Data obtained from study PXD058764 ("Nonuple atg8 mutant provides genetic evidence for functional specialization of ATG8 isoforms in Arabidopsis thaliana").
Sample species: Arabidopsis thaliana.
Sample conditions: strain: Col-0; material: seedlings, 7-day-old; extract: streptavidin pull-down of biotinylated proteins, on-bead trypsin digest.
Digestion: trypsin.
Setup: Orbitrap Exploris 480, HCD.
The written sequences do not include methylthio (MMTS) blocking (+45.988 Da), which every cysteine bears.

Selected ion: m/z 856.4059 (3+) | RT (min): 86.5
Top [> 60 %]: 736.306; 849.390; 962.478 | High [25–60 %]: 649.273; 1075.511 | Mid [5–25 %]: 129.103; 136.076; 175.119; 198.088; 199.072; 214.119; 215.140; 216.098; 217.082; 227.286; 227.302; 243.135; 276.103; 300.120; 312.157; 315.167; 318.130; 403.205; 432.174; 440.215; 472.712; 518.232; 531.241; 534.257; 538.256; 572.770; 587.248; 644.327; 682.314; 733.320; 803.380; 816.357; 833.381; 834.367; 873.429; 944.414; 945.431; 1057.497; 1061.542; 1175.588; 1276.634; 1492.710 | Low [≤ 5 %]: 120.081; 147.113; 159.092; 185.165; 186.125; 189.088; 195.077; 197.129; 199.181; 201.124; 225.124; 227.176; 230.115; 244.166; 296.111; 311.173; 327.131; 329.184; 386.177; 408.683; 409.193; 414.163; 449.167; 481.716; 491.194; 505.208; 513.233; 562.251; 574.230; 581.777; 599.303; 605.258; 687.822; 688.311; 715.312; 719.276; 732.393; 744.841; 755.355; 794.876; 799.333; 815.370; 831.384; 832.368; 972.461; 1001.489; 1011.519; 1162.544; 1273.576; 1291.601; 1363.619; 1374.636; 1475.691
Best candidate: ELSQM[Oxidation]QTQISETNVILSMDNNR (prob. 0.99)
Mass error: -1.7 ppm | Intensity explained: 75% | Cleavages seen: 16 of 21 | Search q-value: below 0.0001 | Protein: Keratin, type II cytoskeletal 1 (KRT1, P04264) | Location: 322-343 | Taxon: Homo sapiens | Cleavage: one end was not made by the enzyme | Order not shown by the fragments: E1-L2, S3-M5, Q8-I9
Ion assignments:
- 175.119: y1
- 403.205: y3
- 518.232: y4
- 649.273: y5
- 736.306: y6
- 849.390: y7
- 962.478: y8
- 1061.542: y9
- 1175.588: y10
- 1276.634: y11
- 1492.710: y13
- 243.135: b2
- 605.258: b5
- 733.320: b6
- 834.367: b7
- 1075.511: b9
- 1162.544: b10
- 386.177: y3-NH3
- 719.276: y6-NH3
- 831.384: y7-H2O
- 832.368: y7-NH3
- 1475.691: y13-NH3
- 225.124: b2-H2O
- 312.157: b3-H2O
- 440.215: b4-H2O
- 587.248: b5-H2O
- 715.312: b6-H2O
- 816.357: b7-H2O
- 944.414: b8-H2O
- 1011.519: b9-CH4SO
- 1057.497: b9-H2O
- 1273.576: b11-H2O
- 1374.636: b12-H2O
- 215.140: a2
- 186.125: internal-NV-CO
- 189.088: internal-SE-CO
- 198.088: internal-SQ-H2O
- 199.072: internal-SE-H2O
- 199.181: internal-IL-CO
- 201.124: internal-LS
- 214.119: internal-NV
- 216.098: internal-SQ
- 217.082: internal-SE
- 227.176: internal-IL
- 230.115: internal-QT
- 276.103: internal-QM[Oxidation]
- 300.120: internal-SET-H2O
- 311.173: internal-LSQ-H2O
- 315.167: internal-TNV
- 318.130: internal-SET
- 329.184: internal-LSQ
- 432.174: internal-SETN
- 491.194: internal-SQM[Oxidation]Q
- 505.208: internal-QM[Oxidation]QT